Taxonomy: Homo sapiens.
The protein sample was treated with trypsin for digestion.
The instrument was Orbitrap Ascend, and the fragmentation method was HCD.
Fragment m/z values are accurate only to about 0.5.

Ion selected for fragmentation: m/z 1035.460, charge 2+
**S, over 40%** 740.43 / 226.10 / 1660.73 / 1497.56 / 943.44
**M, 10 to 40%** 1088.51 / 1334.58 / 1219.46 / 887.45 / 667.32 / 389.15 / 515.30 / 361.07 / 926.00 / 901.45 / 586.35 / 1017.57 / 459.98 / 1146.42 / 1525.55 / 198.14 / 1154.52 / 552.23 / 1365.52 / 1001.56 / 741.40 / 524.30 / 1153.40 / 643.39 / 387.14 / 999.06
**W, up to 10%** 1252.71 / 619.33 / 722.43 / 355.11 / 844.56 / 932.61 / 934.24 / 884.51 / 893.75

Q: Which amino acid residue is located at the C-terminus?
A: K (lysine).

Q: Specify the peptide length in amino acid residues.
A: Peptide length = 17 residues.

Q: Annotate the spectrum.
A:
m/z 226.10: y(2) +AK[Label:13C(6)15N(2)]
m/z 355.11: y(3) +E
m/z 515.30: y(4) +C[Carbamidomethyl]
m/z 643.39: y(5) +Q
m/z 740.43: y(6) +P
m/z 887.45: y(7) +F
m/z 1001.56: y(8) +N
m/z 1088.51: y(9) +S
m/z 1219.46: y(10) +M
m/z 1334.58: y(11) +D
m/z 1497.56: y(12) +Y
m/z 1660.73: y(13) +Y
m/z 943.44: y(15)++ +PQ
m/z 722.43: y(6)-H2O
m/z 741.40: y(6) M+1

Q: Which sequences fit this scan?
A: IAPQYYDMSNFPQC[Carbamidomethyl]EAK[Label:13C(6)15N(2)]
ID confidence: 99%

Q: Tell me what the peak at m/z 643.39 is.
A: The ion at m/z 643.39 is y(5), corresponding to the last 5 residues (QCEAK), charge 1+.